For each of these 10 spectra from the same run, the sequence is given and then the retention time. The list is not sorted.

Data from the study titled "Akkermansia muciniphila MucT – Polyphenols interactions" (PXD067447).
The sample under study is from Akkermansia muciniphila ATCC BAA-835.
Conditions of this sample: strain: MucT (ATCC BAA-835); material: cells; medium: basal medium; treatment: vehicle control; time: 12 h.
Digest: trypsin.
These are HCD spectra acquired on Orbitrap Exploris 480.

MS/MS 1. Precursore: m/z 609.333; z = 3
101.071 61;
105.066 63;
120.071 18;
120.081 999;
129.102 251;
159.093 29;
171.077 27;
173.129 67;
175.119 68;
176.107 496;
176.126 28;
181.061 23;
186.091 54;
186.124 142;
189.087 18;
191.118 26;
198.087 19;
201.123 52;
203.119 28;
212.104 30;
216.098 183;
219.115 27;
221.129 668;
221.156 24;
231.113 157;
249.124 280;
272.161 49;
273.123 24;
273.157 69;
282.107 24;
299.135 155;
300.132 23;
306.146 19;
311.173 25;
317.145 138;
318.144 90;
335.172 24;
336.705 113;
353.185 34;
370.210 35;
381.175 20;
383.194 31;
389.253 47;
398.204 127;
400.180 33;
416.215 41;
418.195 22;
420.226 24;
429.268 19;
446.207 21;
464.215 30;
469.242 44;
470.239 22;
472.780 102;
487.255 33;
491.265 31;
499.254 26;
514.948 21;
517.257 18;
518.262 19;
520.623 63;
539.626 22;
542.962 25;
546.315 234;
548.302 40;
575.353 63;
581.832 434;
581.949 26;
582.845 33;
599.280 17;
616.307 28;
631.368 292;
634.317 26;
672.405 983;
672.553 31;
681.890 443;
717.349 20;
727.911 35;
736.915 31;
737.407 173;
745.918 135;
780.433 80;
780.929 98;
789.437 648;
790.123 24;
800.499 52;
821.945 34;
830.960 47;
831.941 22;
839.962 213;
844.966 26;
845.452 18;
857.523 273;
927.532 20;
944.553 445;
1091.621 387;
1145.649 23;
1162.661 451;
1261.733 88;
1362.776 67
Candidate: FTSQTVAFSGKPSVTIR
Estimated confidence: 0.99
Peak assignments:
imm Q: 101.071
imm F: 120.081
int. TS-H2O: 171.077
int. TV-CO: 173.129
y1: 175.119
y3-H2O 2+: 186.124
int. TS: 189.087
int. AF-CO: 191.118
int. SQ-H2O: 198.087
int. TV: 201.123
int. SQ: 216.098
int. AF: 219.115
a2: 221.129
b2-H2O: 231.113
b2: 249.124
int. TVA: 272.161
int. SGK: 273.157
int. TSQ-H2O: 299.135
int. AFS: 306.146
int. TSQ: 317.145
b3-H2O: 318.144
y6 2+: 336.705
int. SGKP: 370.210
y3: 389.253
int. SQTV: 416.215
int. TSQT: 418.195
int. FSGK: 420.226
y8 2+: 429.268
b4-H2O: 446.207
b4: 464.215
y9 2+: 472.780
y10 2+: 546.315
y5: 575.353
y11 2+: 581.832
y12 2+: 631.368
y6: 672.405
y13 2+: 681.890
y14-H2O 2+: 736.915
y14-NH3 2+: 737.407
y14 2+: 745.918
y15-H2O 2+: 780.433
y15-NH3 2+: 780.929
y15 2+: 789.437
y7: 800.499
y16-H2O 2+: 830.960
y16 2+: 839.962
y8: 857.523
y9-NH3: 927.532
y9: 944.553
y10: 1091.621
y11: 1162.661
y12: 1261.733
y13: 1362.776
Elution time: 25.0 minutes

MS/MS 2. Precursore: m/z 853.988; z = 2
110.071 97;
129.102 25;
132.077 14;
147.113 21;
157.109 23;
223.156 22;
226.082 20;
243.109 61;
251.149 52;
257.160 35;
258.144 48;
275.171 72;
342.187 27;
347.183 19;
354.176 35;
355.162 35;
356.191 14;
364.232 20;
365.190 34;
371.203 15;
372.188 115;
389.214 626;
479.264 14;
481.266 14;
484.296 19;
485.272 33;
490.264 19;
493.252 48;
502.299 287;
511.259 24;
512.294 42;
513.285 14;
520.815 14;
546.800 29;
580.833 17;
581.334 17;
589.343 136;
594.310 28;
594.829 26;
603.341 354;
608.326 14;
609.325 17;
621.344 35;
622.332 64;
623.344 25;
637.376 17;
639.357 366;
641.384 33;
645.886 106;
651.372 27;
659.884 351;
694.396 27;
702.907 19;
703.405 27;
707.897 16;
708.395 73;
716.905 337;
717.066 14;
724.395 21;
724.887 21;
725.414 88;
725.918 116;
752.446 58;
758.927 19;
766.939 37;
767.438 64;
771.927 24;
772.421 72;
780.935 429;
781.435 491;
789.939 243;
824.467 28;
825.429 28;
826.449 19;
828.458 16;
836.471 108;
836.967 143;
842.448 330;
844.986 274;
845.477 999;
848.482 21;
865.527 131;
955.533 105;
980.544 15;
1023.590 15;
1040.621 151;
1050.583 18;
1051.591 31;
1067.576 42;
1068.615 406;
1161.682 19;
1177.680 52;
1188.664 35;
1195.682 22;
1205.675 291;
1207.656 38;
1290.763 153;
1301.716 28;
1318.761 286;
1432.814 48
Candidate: RANGLKSDLIHINQK
Estimated confidence: 0.99
Peak assignments:
imm H: 110.071
y1-H2O: 129.102
y1: 147.113
int. IH-CO: 223.156
int. NQ: 243.109
int. IH: 251.149
y2-H2O: 257.160
y2-NH3: 258.144
y2: 275.171
b3: 342.187
int. INQ: 356.191
int. LIH: 364.232
y3-H2O: 371.203
y3-NH3: 372.188
y3: 389.214
int. DLIH: 479.264
a5: 484.296
y4-NH3: 485.272
int. HINQ: 493.252
y4: 502.299
b5: 512.294
y10-H2O 2+: 589.343
b11-NH3 2+: 594.829
b11 2+: 603.341
y5-NH3: 622.332
y5: 639.357
y11-H2O 2+: 645.886
b12-NH3 2+: 651.372
b12 2+: 659.884
b13-H2O 2+: 707.897
b13-NH3 2+: 708.395
b13 2+: 716.905
y6: 752.446
b14-H2O 2+: 771.927
b14-NH3 2+: 772.421
b14 2+: 780.935
b14 2+ isotope: 781.435
b8-NH3: 825.429
b8: 842.448
parent-H2O 2+: 844.986
parent-NH3 2+: 845.477
y7: 865.527
b9: 955.533
y8: 980.544
a10: 1040.621
b10-NH3: 1051.591
y9: 1067.576
b10: 1068.615
a11: 1177.680
y10: 1195.682
b11: 1205.675
y11-H2O: 1290.763
b12: 1318.761
b13: 1432.814
Elution time: 15.4 minutes

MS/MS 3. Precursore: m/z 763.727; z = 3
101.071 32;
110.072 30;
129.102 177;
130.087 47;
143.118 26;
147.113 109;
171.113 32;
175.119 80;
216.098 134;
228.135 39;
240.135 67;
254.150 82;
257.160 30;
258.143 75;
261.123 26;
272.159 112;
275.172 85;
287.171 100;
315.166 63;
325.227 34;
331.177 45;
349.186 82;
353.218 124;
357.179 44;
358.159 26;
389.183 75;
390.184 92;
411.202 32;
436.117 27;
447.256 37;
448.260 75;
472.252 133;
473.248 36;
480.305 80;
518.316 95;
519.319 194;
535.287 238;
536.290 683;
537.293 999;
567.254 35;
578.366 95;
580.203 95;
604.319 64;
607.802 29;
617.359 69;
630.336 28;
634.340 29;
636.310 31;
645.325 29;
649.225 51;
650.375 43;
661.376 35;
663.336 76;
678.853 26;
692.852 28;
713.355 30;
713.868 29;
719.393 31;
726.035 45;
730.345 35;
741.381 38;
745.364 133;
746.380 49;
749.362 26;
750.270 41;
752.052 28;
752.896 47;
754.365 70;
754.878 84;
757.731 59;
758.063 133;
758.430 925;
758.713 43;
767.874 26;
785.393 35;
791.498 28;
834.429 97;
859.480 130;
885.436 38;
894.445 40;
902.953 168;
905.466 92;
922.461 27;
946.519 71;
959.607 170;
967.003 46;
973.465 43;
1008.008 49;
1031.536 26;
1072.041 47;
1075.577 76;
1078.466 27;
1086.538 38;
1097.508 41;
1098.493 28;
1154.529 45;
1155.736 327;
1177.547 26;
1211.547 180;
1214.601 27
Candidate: LNEKHYGMLQGLNKSETAQK
Estimated confidence: 0.99
Peak assignments:
imm Q: 101.071
imm H: 110.072
y1-H2O: 129.102
y1-NH3: 130.087
y1: 147.113
b2: 228.135
y2-H2O: 257.160
y2-NH3: 258.143
y2: 275.172
b3: 357.179
y4: 447.256
b5-H2O: 604.319
b10 2+: 607.802
b11 2+: 636.310
y6-H2O: 645.325
y6: 663.336
b12 2+: 692.852
y19 3+: 726.035
y14 2+: 752.896
parent-H2O 3+: 757.731
parent-NH3 3+: 758.063
b6: 785.393
y15 2+: 834.429
y16-NH3 2+: 894.445
y16 2+: 902.953
y8: 905.466
y17 2+: 967.003
b8: 973.465
b18 2+: 1008.008
y18 2+: 1031.536
b19 2+: 1072.041
y10: 1075.577
b9: 1086.538
b10: 1214.601
Elution time: 16.6 minutes

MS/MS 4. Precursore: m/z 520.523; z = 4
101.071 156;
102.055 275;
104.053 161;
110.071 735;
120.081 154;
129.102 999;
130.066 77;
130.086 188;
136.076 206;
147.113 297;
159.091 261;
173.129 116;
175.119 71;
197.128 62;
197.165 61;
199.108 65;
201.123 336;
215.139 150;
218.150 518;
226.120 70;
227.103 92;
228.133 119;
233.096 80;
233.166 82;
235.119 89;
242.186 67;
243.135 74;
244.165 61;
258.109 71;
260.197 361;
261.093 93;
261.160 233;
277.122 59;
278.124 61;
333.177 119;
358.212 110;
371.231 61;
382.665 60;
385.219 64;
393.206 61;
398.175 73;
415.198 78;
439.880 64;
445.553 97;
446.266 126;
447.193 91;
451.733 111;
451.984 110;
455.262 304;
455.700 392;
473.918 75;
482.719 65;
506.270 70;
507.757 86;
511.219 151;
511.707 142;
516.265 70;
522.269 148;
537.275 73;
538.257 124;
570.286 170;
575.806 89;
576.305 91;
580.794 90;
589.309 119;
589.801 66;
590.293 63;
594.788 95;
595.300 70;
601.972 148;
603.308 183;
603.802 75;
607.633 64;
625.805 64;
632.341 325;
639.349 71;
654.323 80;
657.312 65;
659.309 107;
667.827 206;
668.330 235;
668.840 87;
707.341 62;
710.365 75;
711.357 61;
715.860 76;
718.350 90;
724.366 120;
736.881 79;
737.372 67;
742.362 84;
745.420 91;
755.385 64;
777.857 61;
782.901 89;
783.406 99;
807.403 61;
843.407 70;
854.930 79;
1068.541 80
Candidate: KLEPQTHAYHEIWLDAK
Estimated confidence: 0.99
Peak assignments:
imm Q: 101.071
imm E: 102.055
imm H: 110.071
y1-H2O: 129.102
y1-NH3: 130.086
imm Y: 136.076
y1: 147.113
imm W: 159.091
y2-NH3: 201.123
y2: 218.150
b2: 242.186
y3: 333.177
b3: 371.231
int. WLD: 415.198
b11 3+: 445.553
y4: 446.266
y8 2+: 506.270
parent-NH3 4+: 516.265
y14 3+: 570.286
b10-NH3 2+: 594.788
b10 2+: 603.308
y5: 632.341
b11-NH3 2+: 659.309
b11 2+: 667.827
b11 2+ isotope: 668.330
b12-NH3 2+: 715.860
b12 2+: 724.366
y12 2+: 742.362
y6: 745.420
y14 2+: 854.930
b9: 1068.541
Elution time: 22.8 minutes

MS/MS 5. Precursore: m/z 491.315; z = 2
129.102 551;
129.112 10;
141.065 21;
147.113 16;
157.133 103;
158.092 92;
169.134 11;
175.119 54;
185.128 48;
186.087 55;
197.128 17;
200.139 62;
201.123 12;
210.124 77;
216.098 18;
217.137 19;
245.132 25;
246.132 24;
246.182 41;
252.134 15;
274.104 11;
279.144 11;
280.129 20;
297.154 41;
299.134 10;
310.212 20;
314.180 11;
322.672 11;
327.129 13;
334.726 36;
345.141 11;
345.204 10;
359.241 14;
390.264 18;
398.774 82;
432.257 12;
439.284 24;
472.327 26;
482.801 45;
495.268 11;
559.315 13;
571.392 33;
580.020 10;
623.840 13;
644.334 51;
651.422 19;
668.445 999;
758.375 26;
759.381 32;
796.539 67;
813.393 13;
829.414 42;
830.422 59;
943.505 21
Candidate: NAKPVLLAR
Estimated confidence: 0.99
Peak assignments:
a2: 158.092
int. PV-CO: 169.134
y1: 175.119
b2: 186.087
int. PV: 197.128
int. AK: 200.139
b3-NH3: 297.154
int. PVL: 310.212
b3: 314.180
y6 2+: 334.726
y3: 359.241
y7-NH3 2+: 390.264
y7 2+: 398.774
y4: 472.327
parent-NH3 2+: 482.801
y5: 571.392
y6-NH3: 651.422
y6: 668.445
y7: 796.539
Another precursor seems to contribute: ALESGAIANPDEKR [z=3] - b2 185.128, y3 432.257, y5 644.334, y6 758.375, y7 829.414
Elution time: 13.1 minutes

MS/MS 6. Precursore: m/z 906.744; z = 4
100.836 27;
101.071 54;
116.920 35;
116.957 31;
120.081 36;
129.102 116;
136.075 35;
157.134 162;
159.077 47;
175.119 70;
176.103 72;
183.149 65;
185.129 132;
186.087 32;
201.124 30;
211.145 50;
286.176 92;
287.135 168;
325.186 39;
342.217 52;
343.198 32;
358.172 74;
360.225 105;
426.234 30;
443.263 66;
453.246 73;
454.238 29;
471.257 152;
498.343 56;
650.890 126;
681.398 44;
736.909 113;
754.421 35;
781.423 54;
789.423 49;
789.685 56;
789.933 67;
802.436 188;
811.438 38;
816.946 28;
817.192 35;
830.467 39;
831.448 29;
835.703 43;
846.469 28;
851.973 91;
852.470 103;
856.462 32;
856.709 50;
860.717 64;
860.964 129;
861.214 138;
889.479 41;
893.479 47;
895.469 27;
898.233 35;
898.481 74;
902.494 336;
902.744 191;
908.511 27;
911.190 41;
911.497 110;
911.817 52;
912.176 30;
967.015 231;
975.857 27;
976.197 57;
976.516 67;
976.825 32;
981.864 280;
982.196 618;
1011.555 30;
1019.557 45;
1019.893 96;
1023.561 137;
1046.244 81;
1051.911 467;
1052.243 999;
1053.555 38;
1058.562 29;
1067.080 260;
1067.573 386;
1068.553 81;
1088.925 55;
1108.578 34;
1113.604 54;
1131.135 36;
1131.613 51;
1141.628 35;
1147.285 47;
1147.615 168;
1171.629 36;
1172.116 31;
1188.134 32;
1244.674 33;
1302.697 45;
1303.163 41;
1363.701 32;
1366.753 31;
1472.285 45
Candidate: ALTGQPLPDKDLNKSLETVMGDFAIVSREPIIR
Estimated confidence: 0.99
Peak assignments:
imm Q: 101.071
imm F: 120.081
a2: 157.134
int. TG: 159.077
y1: 175.119
int. PL-CO: 183.149
b2: 185.129
int. GQ: 186.087
int. SL: 201.124
int. PL: 211.145
b3: 286.176
int. TGQ: 287.135
b4-H2O: 325.186
b4: 343.198
a5: 443.263
b5-H2O: 453.246
b5-NH3: 454.238
b5: 471.257
y4: 498.343
y11 2+: 650.890
b7: 681.398
y13 2+: 736.909
y20 3+: 754.421
b15-NH3 2+: 781.423
b15 2+: 789.933
y14 2+: 802.436
b16 2+: 846.469
y15 2+: 851.973
y15 2+ isotope: 852.470
y31 4+: 860.717
y31 4+ isotope: 860.964
y31 4+ 2nd isotope: 861.214
b9: 893.479
y16 2+: 902.494
y17 2+: 967.015
y26 3+: 981.864
y26 3+ isotope: 982.196
y27 3+: 1019.557
y27 3+ isotope: 1019.893
y18 2+: 1023.561
y28 3+: 1051.911
y28 3+ isotope: 1052.243
y19-NH3 2+: 1058.562
y19 2+: 1067.080
b20-H2O 2+: 1067.573
y30 3+: 1113.604
y20 2+: 1131.135
y31 3+: 1147.285
y31 3+ isotope: 1147.615
y21 2+: 1188.134
y22 2+: 1244.674
b13: 1363.701
y26 2+: 1472.285
Elution time: 48.1 minutes

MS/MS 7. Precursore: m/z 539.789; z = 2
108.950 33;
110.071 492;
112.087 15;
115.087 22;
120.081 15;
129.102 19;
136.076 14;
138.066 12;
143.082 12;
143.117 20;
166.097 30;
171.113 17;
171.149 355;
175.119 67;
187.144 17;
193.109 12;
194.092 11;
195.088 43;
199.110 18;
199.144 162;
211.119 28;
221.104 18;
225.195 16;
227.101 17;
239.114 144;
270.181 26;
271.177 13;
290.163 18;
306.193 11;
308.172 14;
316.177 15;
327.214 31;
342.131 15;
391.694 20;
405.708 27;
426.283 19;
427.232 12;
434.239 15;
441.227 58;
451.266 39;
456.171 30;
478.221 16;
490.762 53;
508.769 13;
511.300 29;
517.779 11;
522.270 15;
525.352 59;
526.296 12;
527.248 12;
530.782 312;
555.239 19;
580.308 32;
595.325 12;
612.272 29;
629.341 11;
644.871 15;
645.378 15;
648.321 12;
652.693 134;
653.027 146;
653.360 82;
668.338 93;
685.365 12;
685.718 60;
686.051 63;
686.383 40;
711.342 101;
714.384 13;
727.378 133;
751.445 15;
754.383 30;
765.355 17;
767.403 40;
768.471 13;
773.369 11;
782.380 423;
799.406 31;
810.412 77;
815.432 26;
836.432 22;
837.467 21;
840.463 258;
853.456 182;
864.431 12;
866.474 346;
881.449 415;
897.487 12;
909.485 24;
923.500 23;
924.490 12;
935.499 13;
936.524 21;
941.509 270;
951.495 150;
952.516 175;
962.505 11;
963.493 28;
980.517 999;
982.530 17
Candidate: HTIFEYLR
Estimated confidence: 0.99
Peak assignments:
imm H: 110.071
imm R-NH3: 112.087
imm F: 120.081
imm Y: 136.076
y1: 175.119
a2: 211.119
b2-H2O: 221.104
b2: 239.114
y2-NH3: 271.177
y3-NH3: 434.239
y3: 451.266
parent-H2O 2+: 530.782
y4: 580.308
y5: 727.378
b6-H2O: 773.369
y6: 840.463
y7-H2O: 923.500
y7-NH3: 924.490
y7: 941.509
Elution time: 31.4 minutes

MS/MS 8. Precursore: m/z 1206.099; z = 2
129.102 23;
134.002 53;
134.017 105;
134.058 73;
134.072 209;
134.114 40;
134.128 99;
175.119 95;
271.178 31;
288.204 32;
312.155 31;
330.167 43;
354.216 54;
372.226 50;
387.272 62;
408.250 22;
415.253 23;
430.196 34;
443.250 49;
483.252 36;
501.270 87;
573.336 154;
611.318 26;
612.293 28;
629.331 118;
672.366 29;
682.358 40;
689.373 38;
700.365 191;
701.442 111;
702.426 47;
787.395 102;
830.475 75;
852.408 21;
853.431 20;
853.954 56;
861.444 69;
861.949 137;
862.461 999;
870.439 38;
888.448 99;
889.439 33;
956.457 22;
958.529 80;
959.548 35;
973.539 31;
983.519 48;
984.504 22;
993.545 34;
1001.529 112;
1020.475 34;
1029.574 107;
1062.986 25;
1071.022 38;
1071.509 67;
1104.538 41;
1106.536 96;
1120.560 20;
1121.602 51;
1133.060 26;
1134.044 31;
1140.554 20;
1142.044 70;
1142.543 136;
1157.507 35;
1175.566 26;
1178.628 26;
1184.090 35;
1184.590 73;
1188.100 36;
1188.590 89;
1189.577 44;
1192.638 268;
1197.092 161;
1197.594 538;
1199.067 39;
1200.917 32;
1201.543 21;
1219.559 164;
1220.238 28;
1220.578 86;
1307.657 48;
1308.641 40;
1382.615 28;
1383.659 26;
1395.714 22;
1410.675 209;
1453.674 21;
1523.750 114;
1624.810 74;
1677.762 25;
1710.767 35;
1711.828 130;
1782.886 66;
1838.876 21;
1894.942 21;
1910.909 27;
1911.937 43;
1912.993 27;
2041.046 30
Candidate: KAATEQASTICDYAQEKGEVIR
Estimated confidence: 0.99
Peak assignments:
y1: 175.119
b3: 271.178
y2: 288.204
b4-H2O: 354.216
b4: 372.226
y3: 387.272
int. ATEQ: 430.196
b5-H2O: 483.252
b5: 501.270
y5: 573.336
b6-H2O: 611.318
b6-NH3: 612.293
b6: 629.331
a7: 672.366
b7-H2O: 682.358
b7: 700.365
y6: 701.442
b8: 787.395
y7: 830.475
b9-H2O: 870.439
b9: 888.448
y8: 958.529
a10: 973.539
b10-H2O: 983.519
b10-NH3: 984.504
b10: 1001.529
y18 2+: 1020.475
y9: 1029.574
y19 2+: 1071.022
b11: 1104.538
y20 2+: 1106.536
y21-H2O 2+: 1133.060
y21 2+: 1142.044
y21 2+ isotope: 1142.543
y10: 1192.638
parent-H2O 2+: 1197.092
parent-NH3 2+: 1197.594
b12-H2O: 1201.543
b12: 1219.559
y11: 1307.657
b13: 1382.615
y12: 1410.675
b14: 1453.674
y13: 1523.750
y14: 1624.810
b16: 1710.767
y15: 1711.828
y16: 1782.886
b17: 1838.876
y17: 1910.909
Elution time: 24.1 minutes

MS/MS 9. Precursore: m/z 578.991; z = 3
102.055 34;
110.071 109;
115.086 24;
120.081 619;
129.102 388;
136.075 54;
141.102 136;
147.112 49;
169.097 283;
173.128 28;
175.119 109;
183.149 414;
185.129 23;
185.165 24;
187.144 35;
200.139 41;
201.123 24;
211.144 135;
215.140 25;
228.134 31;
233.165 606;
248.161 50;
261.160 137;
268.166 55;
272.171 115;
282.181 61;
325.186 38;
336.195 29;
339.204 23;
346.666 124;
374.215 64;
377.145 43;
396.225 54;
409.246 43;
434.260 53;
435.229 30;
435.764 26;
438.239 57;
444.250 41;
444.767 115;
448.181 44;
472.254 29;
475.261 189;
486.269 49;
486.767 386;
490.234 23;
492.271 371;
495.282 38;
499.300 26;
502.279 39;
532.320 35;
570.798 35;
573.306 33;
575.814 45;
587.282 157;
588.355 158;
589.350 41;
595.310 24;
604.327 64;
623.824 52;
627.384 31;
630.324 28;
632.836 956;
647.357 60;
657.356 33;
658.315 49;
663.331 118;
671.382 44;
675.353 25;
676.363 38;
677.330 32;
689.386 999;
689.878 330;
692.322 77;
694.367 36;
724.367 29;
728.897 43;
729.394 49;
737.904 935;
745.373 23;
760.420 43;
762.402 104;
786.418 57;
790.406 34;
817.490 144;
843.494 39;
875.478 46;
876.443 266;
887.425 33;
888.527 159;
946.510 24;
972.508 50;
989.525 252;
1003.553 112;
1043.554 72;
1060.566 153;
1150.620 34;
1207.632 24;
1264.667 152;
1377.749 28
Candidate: FLPLGGFDAKTLTAQR
Estimated confidence: 0.99
Peak assignments:
imm F: 120.081
y1: 175.119
int. LP-CO: 183.149
int. TL-CO: 187.144
int. AK: 200.139
int. LP: 211.144
int. TL: 215.140
int. LGG: 228.134
a2: 233.165
b2: 261.160
int. PLG: 268.166
int. PLGG: 325.186
y6-H2O 2+: 336.195
y3: 374.215
int. GGFD: 377.145
y7 2+: 409.246
y8-H2O 2+: 435.764
y8 2+: 444.767
int. PLGGF: 472.254
y4: 475.261
y14 3+: 492.271
y9 2+: 502.279
y10 2+: 575.814
int. PLGGFD: 587.282
y11 2+: 604.327
y12-H2O 2+: 623.824
y12 2+: 632.836
y6-H2O: 671.382
y14-H2O 2+: 728.897
y14-NH3 2+: 729.394
y14 2+: 737.904
y7: 817.490
y8: 888.527
y9: 1003.553
y10: 1150.620
y11: 1207.632
y12: 1264.667
y13: 1377.749
Elution time: 34.2 minutes

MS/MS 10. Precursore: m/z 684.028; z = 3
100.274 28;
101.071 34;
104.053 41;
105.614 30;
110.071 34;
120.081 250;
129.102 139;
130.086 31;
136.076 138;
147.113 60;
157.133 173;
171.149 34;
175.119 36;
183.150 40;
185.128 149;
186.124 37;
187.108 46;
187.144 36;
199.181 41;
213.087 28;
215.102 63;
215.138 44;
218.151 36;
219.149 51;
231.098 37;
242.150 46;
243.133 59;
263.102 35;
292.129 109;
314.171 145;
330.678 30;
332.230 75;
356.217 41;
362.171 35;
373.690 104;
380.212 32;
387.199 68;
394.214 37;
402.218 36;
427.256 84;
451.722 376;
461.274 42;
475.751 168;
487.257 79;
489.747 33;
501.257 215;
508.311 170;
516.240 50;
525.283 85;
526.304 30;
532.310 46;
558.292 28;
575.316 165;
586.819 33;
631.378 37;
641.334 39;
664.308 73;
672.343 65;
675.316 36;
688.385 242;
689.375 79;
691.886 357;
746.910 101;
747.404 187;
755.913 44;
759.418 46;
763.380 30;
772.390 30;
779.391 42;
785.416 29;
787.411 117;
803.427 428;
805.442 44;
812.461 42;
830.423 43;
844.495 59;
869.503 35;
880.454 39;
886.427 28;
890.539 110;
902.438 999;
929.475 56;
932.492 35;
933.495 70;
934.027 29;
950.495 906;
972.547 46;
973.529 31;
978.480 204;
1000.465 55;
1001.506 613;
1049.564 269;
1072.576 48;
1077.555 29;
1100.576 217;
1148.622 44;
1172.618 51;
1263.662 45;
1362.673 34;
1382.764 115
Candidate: TERPGFVDVVFDINEGKK
Estimated confidence: 0.99
Peak assignments:
imm F: 120.081
y1-H2O: 129.102
y1-NH3: 130.086
y1: 147.113
int. GK: 186.124
int. VD-CO: 187.108
b2-H2O: 213.087
int. VD: 215.102
b2: 231.098
int. FD: 263.102
y3: 332.230
int. FVD: 362.171
b3: 387.199
y7 2+: 402.218
b8 2+: 451.722
y4: 461.274
y8 2+: 475.751
b9 2+: 501.257
y9 2+: 525.283
y5-NH3: 558.292
y5: 575.316
a7: 759.418
y7-H2O: 785.416
b7: 787.411
y7: 803.427
b8: 902.438
y8-H2O: 932.492
y8: 950.495
b9: 1001.506
y9: 1049.564
a10: 1072.576
b10: 1100.576
y10: 1148.622
y11: 1263.662
b12: 1362.673
Another precursor seems to contribute: ALELLQPLAEQGGVVGKEAK [z=3] - b2 185.128, y2 218.151, b3 314.171, b4 427.256, y5 532.310, y6 631.378, y9 844.495, y10 972.547, y14 1382.764
Elution time: 32.6 minutes